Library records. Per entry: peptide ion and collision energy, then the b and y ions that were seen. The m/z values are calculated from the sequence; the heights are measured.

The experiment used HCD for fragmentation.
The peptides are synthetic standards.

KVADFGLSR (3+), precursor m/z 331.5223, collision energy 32
175.119 891 y1
228.171 38 b2
262.151 999 y2
299.208 98 b3
375.235 332 y3
414.235 503 b4
432.257 665 y4
561.303 40 b5
579.325 56 y5
618.325 35 b6

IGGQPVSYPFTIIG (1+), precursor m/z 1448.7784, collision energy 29
356.193 311 b4
403.255 30 y4
453.246 84 b5
552.314 261 b6
639.346 98 b7
647.376 752 y6
802.409 999 b8
810.440 262 y7
897.472 45 y8
899.462 36 b9
1046.531 113 b10
1093.593 323 y10
1147.578 145 b11
1260.662 151 b12
1335.694 34 y13
1373.746 91 b13

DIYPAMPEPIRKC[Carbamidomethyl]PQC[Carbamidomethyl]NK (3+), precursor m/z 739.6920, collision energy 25
147.113 93 y1
229.118 164 b2
261.156 79 y2
392.182 62 b3
560.271 22 b5
715.356 30 y11^2
763.882 355 y12^2
829.402 125 y13^2
864.921 111 y14^2
913.447 999 y15^2
978.960 212 b16^2
994.979 108 y16^2
1035.982 30 b17^2

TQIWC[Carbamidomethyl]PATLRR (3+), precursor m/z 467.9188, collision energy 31
175.119 139 y1
230.114 391 b2
273.180 13 y4^2
308.698 5 y5^2
331.220 4 y2
343.198 25 b3
357.224 237 y6^2
437.240 371 y7^2
444.304 4 y3
530.279 768 y8^2
545.352 19 y4
586.821 999 y9^2
616.389 15 y5
650.851 63 y10^2
713.442 201 y6
873.472 58 y7
1059.552 4 y8

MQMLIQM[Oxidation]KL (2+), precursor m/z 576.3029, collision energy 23
132.102 60 y1
260.106 809 b2
260.197 81 y2
391.147 270 b3
407.232 88 y3
504.231 136 b4
510.783 151 y8^2
535.291 279 y4
617.315 101 b5
648.375 338 y5
761.459 351 y6
892.499 999 y7
1020.558 140 y8

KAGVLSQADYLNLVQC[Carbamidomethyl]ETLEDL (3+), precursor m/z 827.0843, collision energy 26
132.102 525 y1
200.139 112 b2
247.129 999 y2
376.171 239 y3
469.313 145 b5
573.811 139 b11^2
630.833 491 b12^2
684.404 163 b7
687.375 753 b13^2
736.909 178 b14^2
755.441 126 b8
870.468 267 b9
880.954 130 b16^2
995.999 249 b18^2
1007.435 115 y8
1033.531 324 b10
1052.541 188 b19^2
1117.062 192 b20^2
1146.615 257 b11
1373.742 160 b13

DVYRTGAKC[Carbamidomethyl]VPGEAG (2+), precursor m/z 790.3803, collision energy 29
147.076 11 y2
215.103 24 b2
276.119 12 y3
333.140 22 y4
430.193 999 y5
526.253 44 b9^2
529.262 64 y6
534.267 47 b4
575.787 48 b10^2
601.801 13 y12^2
624.314 41 b11^2
635.315 20 b5
652.824 35 b12^2
683.333 39 y13^2
692.336 23 b6
717.346 182 b13^2
732.867 84 y14^2
752.864 145 b14^2
763.373 64 b7
817.387 13 y8
891.468 100 b8
1046.494 14 y11
1051.499 58 b9
1150.567 464 b10

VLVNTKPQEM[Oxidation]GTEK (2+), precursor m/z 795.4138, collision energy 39
147.113 133 y1
213.160 999 b2
276.155 70 y2
312.228 73 b3
377.203 56 y3
426.271 14 b4
434.225 161 y4
468.211 24 y8^2
527.319 18 b5
532.258 23 y9^2
581.260 87 y5
710.303 56 y6
838.361 21 y7
935.414 313 y8
1063.509 28 y9
1164.557 19 y10
1278.599 10 y11
1314.672 7 b12

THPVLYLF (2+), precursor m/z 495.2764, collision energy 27
166.086 859 y1
239.114 128 b2
274.663 4 b5^2
279.170 328 y2
336.167 12 b3
356.195 40 b6^2
412.737 19 b7^2
435.235 74 b4
442.234 16 y3
548.319 365 b5
711.382 999 b6
751.439 10 y6
824.466 405 b7

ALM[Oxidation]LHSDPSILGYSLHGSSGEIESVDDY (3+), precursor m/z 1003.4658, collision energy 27
182.081 336 y1
297.108 244 y2
332.164 90 b3
412.135 194 y3
445.248 34 b4
511.203 53 y4
541.271 50 b10^2
582.307 132 b5
597.813 37 b11^2
598.235 103 y5
626.324 56 b12^2
669.339 61 b6
727.278 71 y6
784.366 380 b7
840.362 43 y7
876.443 78 b16^2
904.954 47 b17^2
948.470 123 b18^2
968.451 88 b9
991.986 74 b19^2
1020.496 61 b20^2
1081.535 159 b10
1085.018 999 b21^2
1141.560 518 b22^2
1194.619 100 b11
1206.081 585 b23^2
1249.597 202 b24^2
1251.640 54 b12
1299.131 74 b25^2
1356.645 81 b26^2
1414.158 55 b27^2
1614.820 41 b15
1751.879 29 b16

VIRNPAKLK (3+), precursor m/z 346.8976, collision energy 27
147.113 192 y1
213.160 33 b2
242.156 32 b4^2
260.197 190 y2
278.694 209 y5^2
290.682 49 b5^2
369.261 61 b3
388.292 179 y3
413.767 369 y7^2
446.790 30 b8^2
459.329 124 y4
470.309 999 y8^2
483.304 531 b4
556.382 59 y5
651.394 72 b6
670.425 20 y6
779.489 19 b7

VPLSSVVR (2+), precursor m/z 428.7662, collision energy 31
175.119 86 y1
197.128 124 b2
274.187 18 y2
310.213 23 b3
373.256 16 y3
379.232 999 y7^2
460.288 90 y4
547.320 702 y5
583.345 11 b6
660.404 522 y6
757.457 235 y7

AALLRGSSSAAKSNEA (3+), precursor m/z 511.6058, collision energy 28
143.081 341 b2
256.166 97 b3
369.250 17 b4
525.351 51 b5
582.784 64 y12^2
600.838 17 b13^2
619.305 42 y6
639.326 344 y13^2
657.860 18 b14^2
690.342 55 y7
695.868 999 y14^2
722.381 381 b15^2
731.386 238 y15^2
756.436 63 b8
777.374 35 y8
843.468 59 b9
914.505 228 b10

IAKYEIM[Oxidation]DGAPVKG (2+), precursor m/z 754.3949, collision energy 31
185.128 173 b2
204.134 999 y2
303.203 65 y3
313.223 228 b3
400.255 974 y4
471.293 62 y5
476.287 465 b4
519.252 38 b9^2
528.314 416 y6
554.771 49 b10^2
605.329 233 b5
643.341 112 y7
662.334 729 y12^2
697.853 378 y13^2
718.413 151 b6
790.376 253 y8
865.449 57 b7
903.460 268 y9
980.476 132 b8
1032.503 411 y10
1037.497 31 b9
1108.534 314 b10
1195.566 673 y11
1304.656 160 b12
1323.661 93 y12